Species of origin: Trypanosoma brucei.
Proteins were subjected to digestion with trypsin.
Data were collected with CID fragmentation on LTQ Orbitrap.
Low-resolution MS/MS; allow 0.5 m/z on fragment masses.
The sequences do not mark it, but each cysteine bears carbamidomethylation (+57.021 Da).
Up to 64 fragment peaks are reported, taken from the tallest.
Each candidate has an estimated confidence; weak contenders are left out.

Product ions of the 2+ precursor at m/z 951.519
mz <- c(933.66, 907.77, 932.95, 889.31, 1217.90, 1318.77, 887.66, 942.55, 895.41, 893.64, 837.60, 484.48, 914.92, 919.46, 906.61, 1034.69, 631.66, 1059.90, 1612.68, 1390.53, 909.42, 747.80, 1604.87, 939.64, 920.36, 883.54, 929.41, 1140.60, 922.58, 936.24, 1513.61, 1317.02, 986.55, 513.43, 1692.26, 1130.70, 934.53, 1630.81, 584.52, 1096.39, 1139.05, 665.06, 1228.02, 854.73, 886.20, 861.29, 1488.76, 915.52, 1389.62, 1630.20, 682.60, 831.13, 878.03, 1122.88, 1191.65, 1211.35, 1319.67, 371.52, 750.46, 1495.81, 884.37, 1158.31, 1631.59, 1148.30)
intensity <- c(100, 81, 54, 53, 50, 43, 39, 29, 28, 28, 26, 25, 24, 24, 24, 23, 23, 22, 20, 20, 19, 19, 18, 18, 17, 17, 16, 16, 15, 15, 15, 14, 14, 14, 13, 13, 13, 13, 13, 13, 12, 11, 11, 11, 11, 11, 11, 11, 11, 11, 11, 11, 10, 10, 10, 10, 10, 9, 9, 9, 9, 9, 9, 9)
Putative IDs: {"LPSSQATGTDLSLFLVPR": "very high"}
Monoisotopic mass: 1901.0258 Da
Share of listed intensity explained: 24%
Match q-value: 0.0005
From protein: Acyl-coa dehydrogenase, putative (Tb11.01.3640, Q383A3)
Protein's organism: Trypanosoma brucei
Residues the ladder does not order: S4-Q5, G8-T9, D10-L13, V16-R18
Interpreted peaks: y3+ at 371.52, y4+ at 484.48, b5+ at 513.43, b6+ at 584.52, y5+ at 631.66, y17++ at 895.41, precursor-H2O++ at 942.55, y9+ at 1059.90, b12-H2O+ at 1140.60, y11+ at 1217.90, y12+ at 1318.77, y12+ iso1 at 1319.67, y15+ at 1604.87, y16+ at 1692.26